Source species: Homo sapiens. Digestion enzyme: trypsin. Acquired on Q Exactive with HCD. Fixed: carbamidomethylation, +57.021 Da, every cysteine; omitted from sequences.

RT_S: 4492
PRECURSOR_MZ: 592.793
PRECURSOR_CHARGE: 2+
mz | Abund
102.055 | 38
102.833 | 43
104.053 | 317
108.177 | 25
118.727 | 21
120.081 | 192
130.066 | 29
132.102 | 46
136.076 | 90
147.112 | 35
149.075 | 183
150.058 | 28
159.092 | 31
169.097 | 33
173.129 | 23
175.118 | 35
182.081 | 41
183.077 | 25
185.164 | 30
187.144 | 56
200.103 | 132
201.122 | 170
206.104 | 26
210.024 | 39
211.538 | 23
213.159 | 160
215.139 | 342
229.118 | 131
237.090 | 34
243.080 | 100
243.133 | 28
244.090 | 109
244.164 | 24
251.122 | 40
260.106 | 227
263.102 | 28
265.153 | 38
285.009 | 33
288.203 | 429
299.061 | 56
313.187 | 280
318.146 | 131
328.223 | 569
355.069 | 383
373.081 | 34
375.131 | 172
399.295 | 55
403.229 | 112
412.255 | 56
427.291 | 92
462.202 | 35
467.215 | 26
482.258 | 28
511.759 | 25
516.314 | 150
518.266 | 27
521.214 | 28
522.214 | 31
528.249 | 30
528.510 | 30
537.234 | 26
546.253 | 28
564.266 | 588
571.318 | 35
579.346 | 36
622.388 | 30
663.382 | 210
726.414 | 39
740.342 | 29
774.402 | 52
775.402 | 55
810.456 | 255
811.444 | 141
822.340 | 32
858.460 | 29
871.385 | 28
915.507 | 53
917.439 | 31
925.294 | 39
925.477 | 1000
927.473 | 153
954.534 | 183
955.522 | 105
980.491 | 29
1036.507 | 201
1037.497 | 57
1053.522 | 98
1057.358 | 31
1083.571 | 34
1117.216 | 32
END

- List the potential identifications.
  1. MQDFFIDLR - near certain, 99%

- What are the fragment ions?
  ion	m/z
imm. M	104.05
imm. F	120.08
y1	175.12
b2-NH3	243.08
b2	260.11
y2	288.20
b3	375.13
y3	403.23
y4	516.31
y8-H2O 2+	518.27
y5	663.38
y6	810.46
y7	925.48
y8-NH3	1036.51
y8	1053.52